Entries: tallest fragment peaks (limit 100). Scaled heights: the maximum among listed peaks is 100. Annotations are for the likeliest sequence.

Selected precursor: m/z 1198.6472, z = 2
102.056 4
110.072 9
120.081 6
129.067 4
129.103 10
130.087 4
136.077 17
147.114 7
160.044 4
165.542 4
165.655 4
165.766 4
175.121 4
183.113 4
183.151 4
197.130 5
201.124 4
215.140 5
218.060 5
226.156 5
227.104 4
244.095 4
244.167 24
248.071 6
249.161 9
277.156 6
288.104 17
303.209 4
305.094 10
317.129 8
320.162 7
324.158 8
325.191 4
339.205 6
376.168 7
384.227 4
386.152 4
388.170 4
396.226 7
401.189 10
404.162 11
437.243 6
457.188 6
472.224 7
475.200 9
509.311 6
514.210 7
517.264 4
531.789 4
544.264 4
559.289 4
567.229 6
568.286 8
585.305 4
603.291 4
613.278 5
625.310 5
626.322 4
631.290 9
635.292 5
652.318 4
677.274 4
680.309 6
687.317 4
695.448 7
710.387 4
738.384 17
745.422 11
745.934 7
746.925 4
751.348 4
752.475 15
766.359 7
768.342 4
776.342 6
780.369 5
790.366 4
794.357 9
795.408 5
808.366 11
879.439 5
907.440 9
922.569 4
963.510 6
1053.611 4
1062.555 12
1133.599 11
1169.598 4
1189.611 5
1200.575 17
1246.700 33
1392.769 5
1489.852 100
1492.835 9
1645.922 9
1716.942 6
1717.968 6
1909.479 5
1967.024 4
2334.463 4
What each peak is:
147.114	y1
244.167	y2
695.448	y7
752.475	y8
922.569	y10
1053.611	y11
1392.769	y14
1489.852	y15
745.422	y15++
1645.922	y17
1716.942	y18
277.156	b2
680.309	b6
751.348	b7
808.366	b8
907.440	b9
129.103	y1-H2O
130.087	y1-NH3
226.156	y2-H2O
790.366	b8-H2O
249.161	a2
652.318	a6
780.369	a8
879.439	a9
1189.611	precursor-H2O++
305.094	int SC[+57.0215]G
317.129	int C[+57.0215]GV
324.158	int PPE
325.191	int AGVP
339.205	int IGPA
404.162	int SC[+57.0215]GV
437.243	int PPEI
568.286	int PPEIM
102.056	E immonium
136.077	Y immonium
Putative peptide: YISC[+57.0215]GVAGVPPEIMGIGPAVAIPK - 99%
Mods: carbamidomethylation on C4; Theoretical neutral mass: 2395.2644 Da; From protein: acetyl-CoA C-acyltransferase (FOX3, Q5AJ90); Residues: 295-318; Residues the ladder does not order: Y1-I2, S3-V6, P11-I13, G15-I16, P18-I22

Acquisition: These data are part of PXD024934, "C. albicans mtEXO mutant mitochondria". Sampled organism(s): Candida albicans. Conditions of this sample: material: isolated mitochondria; extract: FASP trypsin digest. enzyme=trypsin. Measured on LTQ Orbitrap Elite (HCD).